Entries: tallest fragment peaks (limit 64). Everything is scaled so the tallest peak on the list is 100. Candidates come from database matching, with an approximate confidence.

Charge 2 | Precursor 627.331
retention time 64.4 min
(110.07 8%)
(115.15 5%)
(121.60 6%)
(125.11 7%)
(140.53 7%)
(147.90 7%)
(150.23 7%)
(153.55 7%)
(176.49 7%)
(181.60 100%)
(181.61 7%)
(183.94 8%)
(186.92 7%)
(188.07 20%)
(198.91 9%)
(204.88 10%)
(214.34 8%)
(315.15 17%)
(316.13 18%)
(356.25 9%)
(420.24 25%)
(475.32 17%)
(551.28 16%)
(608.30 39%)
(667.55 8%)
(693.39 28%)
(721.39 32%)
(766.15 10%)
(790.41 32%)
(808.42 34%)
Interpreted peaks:
  315.15 y_2-H2O+
  316.13 y_2-NH3+
  420.24 b_1+
  551.28 b_2+
  608.30 b_3+
  693.39 a_4+
  721.39 b_4+
  790.41 b_5-H2O+
  808.42 b_5+
Matches:
- [TMTpro]-DMGLSLQW | 98%
Modifications: a TMTpro tag on the N-terminus | Bonds covered: 5 of 7 | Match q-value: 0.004 | Protein: Transferrin receptor protein 1 (Tfrc, Q62351) | Observed mass: 1252.647 Da | Stretches of unproven order: L6-W8

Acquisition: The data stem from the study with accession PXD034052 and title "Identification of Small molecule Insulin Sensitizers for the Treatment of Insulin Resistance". Organism: Mus musculus. Conditions of this sample: multiplex: pooled TMTpro-16plex channels of mixed experimental conditions. The proteins were cleaved with trypsin. Instrument: Orbitrap Eclipse, HCD.